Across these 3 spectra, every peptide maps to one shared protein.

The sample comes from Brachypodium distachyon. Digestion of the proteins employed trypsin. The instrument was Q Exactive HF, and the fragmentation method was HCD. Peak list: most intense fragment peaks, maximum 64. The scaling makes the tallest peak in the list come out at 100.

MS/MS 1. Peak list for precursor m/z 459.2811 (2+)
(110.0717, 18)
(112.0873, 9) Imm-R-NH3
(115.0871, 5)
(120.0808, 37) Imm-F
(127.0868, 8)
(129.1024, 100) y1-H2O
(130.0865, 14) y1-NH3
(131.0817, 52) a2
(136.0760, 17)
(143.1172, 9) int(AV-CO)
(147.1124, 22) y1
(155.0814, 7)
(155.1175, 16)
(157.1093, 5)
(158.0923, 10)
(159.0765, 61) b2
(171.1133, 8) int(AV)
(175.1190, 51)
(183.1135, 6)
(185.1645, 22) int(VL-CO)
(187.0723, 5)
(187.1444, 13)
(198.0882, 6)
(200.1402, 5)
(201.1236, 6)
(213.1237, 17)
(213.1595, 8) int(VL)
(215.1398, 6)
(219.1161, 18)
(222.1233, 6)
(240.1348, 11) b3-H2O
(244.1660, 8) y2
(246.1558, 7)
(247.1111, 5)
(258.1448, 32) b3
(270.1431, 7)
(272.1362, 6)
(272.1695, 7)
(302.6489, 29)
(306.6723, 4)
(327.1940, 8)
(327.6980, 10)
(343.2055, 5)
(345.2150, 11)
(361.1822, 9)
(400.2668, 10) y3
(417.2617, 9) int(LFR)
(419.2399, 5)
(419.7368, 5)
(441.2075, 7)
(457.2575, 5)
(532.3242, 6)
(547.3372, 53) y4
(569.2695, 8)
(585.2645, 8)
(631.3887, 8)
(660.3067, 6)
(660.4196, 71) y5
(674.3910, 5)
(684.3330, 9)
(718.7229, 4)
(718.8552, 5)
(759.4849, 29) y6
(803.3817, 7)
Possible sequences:
1) SAVLFRPK [0.99]

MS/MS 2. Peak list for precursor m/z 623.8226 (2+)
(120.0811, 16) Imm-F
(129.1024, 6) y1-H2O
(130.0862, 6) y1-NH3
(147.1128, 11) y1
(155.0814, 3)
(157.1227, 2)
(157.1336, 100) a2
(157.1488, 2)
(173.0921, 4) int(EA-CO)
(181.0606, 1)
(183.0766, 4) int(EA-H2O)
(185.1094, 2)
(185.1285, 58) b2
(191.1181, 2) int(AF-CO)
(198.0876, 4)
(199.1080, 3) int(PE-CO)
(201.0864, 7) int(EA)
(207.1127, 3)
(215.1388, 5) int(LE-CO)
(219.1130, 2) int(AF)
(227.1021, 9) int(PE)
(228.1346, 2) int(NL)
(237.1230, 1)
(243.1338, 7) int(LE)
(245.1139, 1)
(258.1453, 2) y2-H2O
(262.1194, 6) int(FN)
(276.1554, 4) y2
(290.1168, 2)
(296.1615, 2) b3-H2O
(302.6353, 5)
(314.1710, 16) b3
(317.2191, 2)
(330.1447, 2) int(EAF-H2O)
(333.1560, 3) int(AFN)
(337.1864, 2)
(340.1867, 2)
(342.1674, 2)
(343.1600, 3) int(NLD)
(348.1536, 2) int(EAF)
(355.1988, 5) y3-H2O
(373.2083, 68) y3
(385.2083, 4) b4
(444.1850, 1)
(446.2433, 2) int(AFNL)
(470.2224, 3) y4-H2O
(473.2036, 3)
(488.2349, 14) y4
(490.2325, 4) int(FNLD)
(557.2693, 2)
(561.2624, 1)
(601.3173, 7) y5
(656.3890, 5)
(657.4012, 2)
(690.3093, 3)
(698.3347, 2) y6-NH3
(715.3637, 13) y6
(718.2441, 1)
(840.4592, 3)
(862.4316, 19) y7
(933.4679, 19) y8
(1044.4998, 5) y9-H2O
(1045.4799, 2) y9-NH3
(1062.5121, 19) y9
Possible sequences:
1) ALEAFNLDPEK [0.99]

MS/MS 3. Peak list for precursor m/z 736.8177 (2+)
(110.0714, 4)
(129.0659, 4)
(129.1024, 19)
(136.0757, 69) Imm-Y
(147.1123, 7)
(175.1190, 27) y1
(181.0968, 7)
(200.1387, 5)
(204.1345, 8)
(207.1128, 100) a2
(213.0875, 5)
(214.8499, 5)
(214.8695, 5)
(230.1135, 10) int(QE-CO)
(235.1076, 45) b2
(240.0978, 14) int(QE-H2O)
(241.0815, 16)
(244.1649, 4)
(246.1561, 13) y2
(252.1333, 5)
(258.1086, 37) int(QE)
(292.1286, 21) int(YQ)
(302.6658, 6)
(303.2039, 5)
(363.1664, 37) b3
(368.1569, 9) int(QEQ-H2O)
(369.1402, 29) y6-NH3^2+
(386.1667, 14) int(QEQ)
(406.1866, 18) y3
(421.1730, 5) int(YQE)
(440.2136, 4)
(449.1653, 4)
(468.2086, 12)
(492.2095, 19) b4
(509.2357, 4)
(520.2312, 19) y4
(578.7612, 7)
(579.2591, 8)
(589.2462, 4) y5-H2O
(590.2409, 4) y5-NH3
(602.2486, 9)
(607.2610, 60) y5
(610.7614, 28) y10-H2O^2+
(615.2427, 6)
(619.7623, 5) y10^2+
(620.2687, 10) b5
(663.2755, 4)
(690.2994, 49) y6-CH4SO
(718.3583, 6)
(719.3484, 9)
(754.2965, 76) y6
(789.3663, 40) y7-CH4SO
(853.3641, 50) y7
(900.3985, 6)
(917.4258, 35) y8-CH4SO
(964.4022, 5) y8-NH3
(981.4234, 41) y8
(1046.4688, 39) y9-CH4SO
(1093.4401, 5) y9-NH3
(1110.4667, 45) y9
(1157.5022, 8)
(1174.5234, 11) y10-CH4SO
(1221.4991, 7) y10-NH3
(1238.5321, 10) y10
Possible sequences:
1) AYQEQVM[+15.9949]SNC[+57.0215]AR [0.99]

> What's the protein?
Serine hydroxymethyltransferase (LOC100843106, I1GNI8).

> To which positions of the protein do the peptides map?
ALEAFNLDPEK (125-135), SAVLFRPK (214-221), AYQEQVMSNCAR (350-361).

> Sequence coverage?
31 of 514 residues covered (6%).